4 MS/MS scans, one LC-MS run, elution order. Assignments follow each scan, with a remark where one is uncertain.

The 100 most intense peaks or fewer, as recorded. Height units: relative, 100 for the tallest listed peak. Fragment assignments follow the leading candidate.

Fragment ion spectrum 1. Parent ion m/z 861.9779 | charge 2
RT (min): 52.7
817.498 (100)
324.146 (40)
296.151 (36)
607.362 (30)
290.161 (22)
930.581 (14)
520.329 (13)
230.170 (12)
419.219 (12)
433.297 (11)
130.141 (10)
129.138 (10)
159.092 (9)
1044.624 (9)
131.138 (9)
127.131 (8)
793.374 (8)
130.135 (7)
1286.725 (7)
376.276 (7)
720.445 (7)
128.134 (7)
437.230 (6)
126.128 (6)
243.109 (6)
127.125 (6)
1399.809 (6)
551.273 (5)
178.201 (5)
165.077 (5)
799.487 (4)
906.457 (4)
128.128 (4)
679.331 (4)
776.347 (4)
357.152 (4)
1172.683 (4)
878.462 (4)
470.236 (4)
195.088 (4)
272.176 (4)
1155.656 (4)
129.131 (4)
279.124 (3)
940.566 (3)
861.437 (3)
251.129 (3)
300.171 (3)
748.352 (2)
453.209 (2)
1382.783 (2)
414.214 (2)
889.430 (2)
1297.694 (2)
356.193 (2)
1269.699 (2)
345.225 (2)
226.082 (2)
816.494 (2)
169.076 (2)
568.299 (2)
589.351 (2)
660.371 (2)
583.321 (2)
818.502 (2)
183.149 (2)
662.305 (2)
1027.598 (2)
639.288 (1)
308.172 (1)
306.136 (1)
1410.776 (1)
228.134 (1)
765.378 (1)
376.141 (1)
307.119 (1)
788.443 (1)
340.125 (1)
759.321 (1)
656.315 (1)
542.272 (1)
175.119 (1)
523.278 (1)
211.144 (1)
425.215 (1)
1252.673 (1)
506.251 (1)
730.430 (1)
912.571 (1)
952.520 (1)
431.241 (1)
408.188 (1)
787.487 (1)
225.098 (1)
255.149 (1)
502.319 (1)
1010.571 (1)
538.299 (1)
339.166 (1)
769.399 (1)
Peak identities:
376.276 → y(1) +K(tmt)
433.297 → y(2) +G
520.329 → y(3) +S
607.362 → y(4) +S
720.445 → y(5) +I
817.498 → y(6) +P
930.581 → y(7) +L
1044.624 → y(8) +N
1172.683 → y(9) +Q
1286.725 → y(10) +N
1399.809 → y(11) +L
324.146 → b(2) +HW
437.230 → b(3) +L
551.273 → b(4) +N
679.331 → b(5) +Q
793.374 → b(6) +N
906.457 → b(7) +L
502.319 → y(3)-H2O
589.351 → y(4)-H2O
799.487 → y(6)-H2O
912.571 → y(7)-H2O
1027.598 → y(8)-NH3
1155.656 → y(9)-NH3
1269.699 → y(10)-NH3
1382.783 → y(11)-NH3
306.136 → b(2)-H2O
419.219 → b(3)-H2O
662.305 → b(5)-NH3
776.347 → b(6)-NH3
889.430 → b(7)-NH3
296.151 → a(2)
523.278 → a(4)
765.378 → a(6)
878.462 → a(7)
183.149 → LP-CO internal
211.144 → LP internal
228.134 → LN internal
243.109 → NQ internal
272.176 → WL-CO internal
300.171 → WL internal
356.193 → LNQ internal
357.152 → NQN internal
414.214 → WLN internal
470.236 → LNQN internal
542.272 → WLNQ internal
159.092 → imm(W)
230.170 → tag ion
126.128 → reporter ion
127.125 → reporter ion
127.131 → reporter ion
128.128 → reporter ion
128.134 → reporter ion
129.131 → reporter ion
129.138 → reporter ion
130.135 → reporter ion
130.141 → reporter ion
131.138 → reporter ion
818.502 → y(6) M+1
Best match: HWLNQNLPISSGK(tmt), probability 99%
Mods: a TMT 6/10/11-plex tag on K13
Chemical formula: C75[13C]4H124N21[15N]O21
Calculated monoisotopic mass: 1721.9416 Da
Precursor error: -0.2 ppm
From protein: 3-mercaptopyruvate sulfurtransferase (Mpst, Q99J99)
Precursor neutral mass: 1721.941 Da

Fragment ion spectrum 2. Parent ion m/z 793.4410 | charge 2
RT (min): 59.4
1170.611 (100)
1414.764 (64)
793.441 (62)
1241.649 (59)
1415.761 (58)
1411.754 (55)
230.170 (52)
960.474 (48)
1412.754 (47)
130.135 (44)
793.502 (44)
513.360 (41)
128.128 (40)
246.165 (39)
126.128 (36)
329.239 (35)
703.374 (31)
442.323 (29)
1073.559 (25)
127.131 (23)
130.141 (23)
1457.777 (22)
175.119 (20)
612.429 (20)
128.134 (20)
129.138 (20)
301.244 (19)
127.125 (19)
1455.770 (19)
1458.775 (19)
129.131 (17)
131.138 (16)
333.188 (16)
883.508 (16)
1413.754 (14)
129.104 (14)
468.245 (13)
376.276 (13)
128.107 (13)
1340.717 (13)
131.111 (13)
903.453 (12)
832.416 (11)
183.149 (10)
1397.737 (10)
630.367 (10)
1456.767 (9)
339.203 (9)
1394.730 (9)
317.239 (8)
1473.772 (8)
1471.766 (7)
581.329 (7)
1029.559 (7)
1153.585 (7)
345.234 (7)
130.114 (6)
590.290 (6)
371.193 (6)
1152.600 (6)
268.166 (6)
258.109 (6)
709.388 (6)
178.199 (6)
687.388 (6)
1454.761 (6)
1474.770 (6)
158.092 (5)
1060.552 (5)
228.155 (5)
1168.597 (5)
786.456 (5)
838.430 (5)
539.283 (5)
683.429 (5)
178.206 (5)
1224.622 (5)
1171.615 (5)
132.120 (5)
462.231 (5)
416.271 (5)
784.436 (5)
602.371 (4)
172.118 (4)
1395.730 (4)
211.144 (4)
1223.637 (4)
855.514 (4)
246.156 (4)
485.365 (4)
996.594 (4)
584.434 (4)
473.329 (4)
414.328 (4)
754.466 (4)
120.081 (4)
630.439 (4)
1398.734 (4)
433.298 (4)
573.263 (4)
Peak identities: none
Best match: no peptide assigned
Precursor neutral mass: 1584.867 Da

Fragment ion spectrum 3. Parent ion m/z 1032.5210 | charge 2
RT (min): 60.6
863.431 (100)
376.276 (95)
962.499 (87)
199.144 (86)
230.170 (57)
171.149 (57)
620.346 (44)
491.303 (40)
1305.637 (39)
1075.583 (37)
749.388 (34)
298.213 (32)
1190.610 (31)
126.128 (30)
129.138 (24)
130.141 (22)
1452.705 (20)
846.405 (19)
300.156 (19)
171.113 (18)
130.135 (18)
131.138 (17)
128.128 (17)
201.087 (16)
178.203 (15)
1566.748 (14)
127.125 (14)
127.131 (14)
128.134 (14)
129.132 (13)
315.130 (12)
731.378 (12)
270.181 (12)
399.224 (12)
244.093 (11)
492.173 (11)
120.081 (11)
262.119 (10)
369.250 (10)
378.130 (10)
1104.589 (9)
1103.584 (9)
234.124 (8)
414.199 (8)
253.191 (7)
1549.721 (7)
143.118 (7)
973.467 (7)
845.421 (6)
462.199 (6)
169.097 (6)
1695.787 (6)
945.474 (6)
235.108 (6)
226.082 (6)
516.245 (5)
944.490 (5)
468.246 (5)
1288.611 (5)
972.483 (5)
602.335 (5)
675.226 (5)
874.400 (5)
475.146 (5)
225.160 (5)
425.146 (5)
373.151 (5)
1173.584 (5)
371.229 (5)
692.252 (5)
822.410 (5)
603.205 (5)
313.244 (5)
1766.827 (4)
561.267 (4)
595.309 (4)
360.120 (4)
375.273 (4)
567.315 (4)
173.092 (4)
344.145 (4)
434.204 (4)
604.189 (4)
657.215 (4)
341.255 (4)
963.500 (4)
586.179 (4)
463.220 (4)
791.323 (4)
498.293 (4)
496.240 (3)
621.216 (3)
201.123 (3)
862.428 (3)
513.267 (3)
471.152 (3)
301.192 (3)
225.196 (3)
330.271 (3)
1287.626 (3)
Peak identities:
376.276 → y(1) +K(tmt)
491.303 → y(2) +D
620.346 → y(3) +E
749.388 → y(4) +E
863.431 → y(5) +N
962.499 → y(6) +V
1075.583 → y(7) +I
1190.610 → y(8) +D
1305.637 → y(9) +D
1452.705 → y(10) +F
1566.748 → y(11) +N
1695.787 → y(12) +E
1766.827 → y(13) +A
199.144 → b(2) +VV
298.213 → b(3) +V
369.250 → b(4) +A
498.293 → b(5) +E
602.335 → y(3)-H2O
731.378 → y(4)-H2O
845.421 → y(5)-H2O
846.405 → y(5)-NH3
944.490 → y(6)-H2O
945.474 → y(6)-NH3
1173.584 → y(8)-NH3
1287.626 → y(9)-H2O
1288.611 → y(9)-NH3
1549.721 → y(11)-NH3
595.309 → b(6)-NH3
171.149 → a(2)
341.255 → a(4)
143.118 → VA-CO internal
171.113 → VA internal
173.092 → AE-CO internal
201.087 → AE internal
226.082 → EN-H2O internal
234.124 → NF-CO internal
244.093 → EN internal
262.119 → NF internal
270.181 → VVA internal
300.156 → VAE internal
315.130 → AEN internal
344.145 → DDI internal
378.130 → FDD internal
399.224 → VVAE internal
414.199 → VAEN internal
462.199 → AENF internal
492.173 → NFDD internal
120.081 → imm(F)
230.170 → tag ion
126.128 → reporter ion
127.125 → reporter ion
127.131 → reporter ion
128.128 → reporter ion
128.134 → reporter ion
129.132 → reporter ion
129.138 → reporter ion
130.135 → reporter ion
130.141 → reporter ion
131.138 → reporter ion
963.500 → y(6) M+1
Best match: VVVAENFDDIVNEEDK(tmt), probability 99%
Mods: a TMT 6/10/11-plex tag on K16
Chemical formula: C87[13C]4H143N20[15N]O33
Calculated monoisotopic mass: 2063.0262 Da
Precursor error: +0.6 ppm
From protein: Protein disulfide-isomerase A3 (Pdia3, P27773)
Precursor neutral mass: 2063.027 Da

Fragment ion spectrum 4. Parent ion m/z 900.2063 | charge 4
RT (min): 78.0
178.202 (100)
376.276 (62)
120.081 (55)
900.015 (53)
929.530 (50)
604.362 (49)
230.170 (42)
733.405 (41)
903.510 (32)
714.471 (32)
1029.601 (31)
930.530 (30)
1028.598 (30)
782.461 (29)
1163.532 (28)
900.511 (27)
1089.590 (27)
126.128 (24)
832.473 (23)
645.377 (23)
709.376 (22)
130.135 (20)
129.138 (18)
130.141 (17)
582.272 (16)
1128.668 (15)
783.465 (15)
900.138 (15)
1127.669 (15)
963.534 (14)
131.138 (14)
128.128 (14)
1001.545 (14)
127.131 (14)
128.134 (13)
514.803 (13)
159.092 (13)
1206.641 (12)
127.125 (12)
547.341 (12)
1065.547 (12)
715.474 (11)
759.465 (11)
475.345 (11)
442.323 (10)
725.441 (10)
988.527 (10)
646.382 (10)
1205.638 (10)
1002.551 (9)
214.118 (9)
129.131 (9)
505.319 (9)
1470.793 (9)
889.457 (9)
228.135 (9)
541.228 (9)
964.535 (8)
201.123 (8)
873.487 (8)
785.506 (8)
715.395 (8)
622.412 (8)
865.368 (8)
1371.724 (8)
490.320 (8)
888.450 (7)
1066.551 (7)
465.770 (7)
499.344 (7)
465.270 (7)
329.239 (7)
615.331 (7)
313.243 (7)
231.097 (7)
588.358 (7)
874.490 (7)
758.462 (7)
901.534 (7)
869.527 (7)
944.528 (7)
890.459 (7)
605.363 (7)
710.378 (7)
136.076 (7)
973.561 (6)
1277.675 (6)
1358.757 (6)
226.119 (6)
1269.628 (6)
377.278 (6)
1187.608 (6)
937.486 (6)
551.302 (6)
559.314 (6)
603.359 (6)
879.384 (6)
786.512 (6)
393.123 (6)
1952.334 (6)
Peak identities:
376.276 → y(1) +K(tmt)
490.320 → y(2) +N
547.341 → y(3) +G
604.362 → y(4) +G
733.405 → y(5) +E
832.473 → y(6) +V
903.510 → y(7) +A
1089.590 → y(8) +W
214.118 → b(2) +VN
865.368 → b(8)
1163.532 → b(11) +INA
715.395 → y(5)-H2O
228.135 → VGA internal
120.081 → imm(F)
136.076 → imm(Y)
159.092 → imm(W)
230.170 → tag ion
126.128 → reporter ion
127.125 → reporter ion
127.131 → reporter ion
128.128 → reporter ion
128.134 → reporter ion
129.131 → reporter ion
129.138 → reporter ion
130.135 → reporter ion
130.141 → reporter ion
131.138 → reporter ion
377.278 → y(1) M+1
605.363 → y(4) M+1
Best match: VNYGQSTDINAFVGAVSLTAADSNLWAVEGGNK(tmt), probability 90%
Mods: a TMT 6/10/11-plex tag on K33
Chemical formula: C155[13C]4H246N41[15N]O53
Calculated monoisotopic mass: 3596.7950 Da
Precursor error: +0.3 ppm
From protein: Prenylcysteine oxidase 1 (Pcyox1, Q9CQF9)
Precursor neutral mass: 3596.796 Da

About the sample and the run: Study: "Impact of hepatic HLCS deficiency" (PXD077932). The sample was sourced from Mus musculus. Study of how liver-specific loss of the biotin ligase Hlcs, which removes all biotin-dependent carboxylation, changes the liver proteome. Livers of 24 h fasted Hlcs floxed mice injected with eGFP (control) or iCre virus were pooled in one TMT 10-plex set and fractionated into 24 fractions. Sample conditions: run type: fraction series; material: liver; genotype: Hlcs floxed; time: 24 h fasted; tmt mix: eGFP-injected control and iCre-injected Hlcs liver knockout; fraction: 5. The protein sample was treated with trypsin for digestion. Acquisition: HCD on Orbitrap Fusion Lumos.